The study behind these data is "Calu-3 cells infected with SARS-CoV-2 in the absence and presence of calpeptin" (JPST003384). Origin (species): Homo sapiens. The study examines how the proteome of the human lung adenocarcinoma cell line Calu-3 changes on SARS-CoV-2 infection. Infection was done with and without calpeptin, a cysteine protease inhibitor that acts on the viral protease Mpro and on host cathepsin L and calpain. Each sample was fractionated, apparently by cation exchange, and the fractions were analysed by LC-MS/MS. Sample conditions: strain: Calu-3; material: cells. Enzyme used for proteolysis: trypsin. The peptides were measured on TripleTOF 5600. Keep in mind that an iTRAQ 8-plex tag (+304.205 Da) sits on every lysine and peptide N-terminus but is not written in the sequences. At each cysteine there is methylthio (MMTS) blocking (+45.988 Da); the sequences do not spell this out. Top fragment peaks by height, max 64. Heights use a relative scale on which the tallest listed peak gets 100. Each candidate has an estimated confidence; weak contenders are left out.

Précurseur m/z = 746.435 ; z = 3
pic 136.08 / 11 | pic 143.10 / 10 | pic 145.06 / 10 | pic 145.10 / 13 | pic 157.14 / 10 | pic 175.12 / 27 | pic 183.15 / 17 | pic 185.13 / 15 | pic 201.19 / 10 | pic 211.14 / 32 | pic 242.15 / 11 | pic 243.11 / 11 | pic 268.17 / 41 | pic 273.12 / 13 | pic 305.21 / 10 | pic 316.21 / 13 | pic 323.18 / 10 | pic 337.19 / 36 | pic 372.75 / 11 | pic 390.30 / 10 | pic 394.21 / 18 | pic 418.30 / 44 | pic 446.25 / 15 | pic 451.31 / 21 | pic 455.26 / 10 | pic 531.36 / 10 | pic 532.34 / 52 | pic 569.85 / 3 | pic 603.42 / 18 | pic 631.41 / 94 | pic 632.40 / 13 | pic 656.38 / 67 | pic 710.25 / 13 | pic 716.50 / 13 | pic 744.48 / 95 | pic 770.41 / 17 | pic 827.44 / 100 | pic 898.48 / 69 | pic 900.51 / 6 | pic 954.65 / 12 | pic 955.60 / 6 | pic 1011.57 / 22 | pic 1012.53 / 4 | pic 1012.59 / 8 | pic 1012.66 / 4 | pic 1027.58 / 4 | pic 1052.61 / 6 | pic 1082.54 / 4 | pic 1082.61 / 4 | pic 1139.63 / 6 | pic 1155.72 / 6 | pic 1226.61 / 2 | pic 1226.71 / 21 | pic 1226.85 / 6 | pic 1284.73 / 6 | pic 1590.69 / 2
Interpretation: INVLPLGSGAIAGNPLGVDR
Conf.: high
Mods: only the fixed ones | Explained intensity: 73% | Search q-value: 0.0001 | Precursor neutral mass: 2236.283 Da
Peak identities:
mz,ion
175.12,y1
446.25,y4
656.38,y6
770.41,y7
827.44,y8
898.48,y9
1011.57,y10
1082.61,y11
1139.63,y12
418.30,b1
532.34,b2
631.41,b3
744.48,b4
954.65,b6
1155.72,b9
273.12,y2-17
390.30,a1
603.42,a3
716.50,a4
145.06,internal-GS
157.14,internal-AI-28
183.15,internal-LP-28
185.13,internal-AI
211.14,internal-LP
243.11,internal-AGN
268.17,internal-PLG